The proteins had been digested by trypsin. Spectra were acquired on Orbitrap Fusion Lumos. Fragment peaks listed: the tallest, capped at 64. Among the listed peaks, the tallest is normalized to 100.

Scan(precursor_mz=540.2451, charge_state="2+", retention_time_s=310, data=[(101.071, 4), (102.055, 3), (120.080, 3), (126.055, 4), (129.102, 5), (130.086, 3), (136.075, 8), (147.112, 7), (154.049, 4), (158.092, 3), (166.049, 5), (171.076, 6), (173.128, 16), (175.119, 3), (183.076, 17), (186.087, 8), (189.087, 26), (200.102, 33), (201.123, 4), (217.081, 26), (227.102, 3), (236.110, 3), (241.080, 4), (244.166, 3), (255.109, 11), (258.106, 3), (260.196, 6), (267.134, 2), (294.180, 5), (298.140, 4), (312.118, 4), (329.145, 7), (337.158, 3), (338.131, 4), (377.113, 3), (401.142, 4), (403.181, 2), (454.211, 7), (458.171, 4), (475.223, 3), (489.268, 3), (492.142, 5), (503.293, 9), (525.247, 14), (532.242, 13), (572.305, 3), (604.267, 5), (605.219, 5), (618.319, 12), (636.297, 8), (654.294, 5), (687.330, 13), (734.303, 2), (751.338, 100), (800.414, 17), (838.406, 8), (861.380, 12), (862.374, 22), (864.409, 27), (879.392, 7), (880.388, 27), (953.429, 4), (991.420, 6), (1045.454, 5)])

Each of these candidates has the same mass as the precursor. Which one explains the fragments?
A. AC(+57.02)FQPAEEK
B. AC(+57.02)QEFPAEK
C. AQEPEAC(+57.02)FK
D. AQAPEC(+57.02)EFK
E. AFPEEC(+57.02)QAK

AQEPEAC(+57.02)FK (C). Count of matched b and y ions: 1 for A, 1 for B, 9 for C, 4 for D and 2 for E.

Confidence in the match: confident
Fragment ions:
| m/z | ion |
|---|---|
| 101.07 | immonium Q |
| 102.06 | immonium E |
| 120.08 | immonium F |
| 129.10 | y1-H2O |
| 130.09 | y1-NH3 |
| 147.11 | y1 |
| 183.08 | b2-NH3 |
| 200.10 | b2 |
| 227.10 | internal EP |
| 258.11 | internal QE |
| 294.18 | y2 |
| 298.14 | internal PEA |
| 312.12 | b3-NH3 |
| 329.15 | b3 |
| 454.21 | y3 |
| 458.17 | internal PEAC(+57.02) |
| 525.25 | y4 |
| 654.29 | y5 |
| 751.34 | y6 |
| 862.37 | y7-H2O |
| 880.39 | y7 |
| 991.42 | y8-NH3 |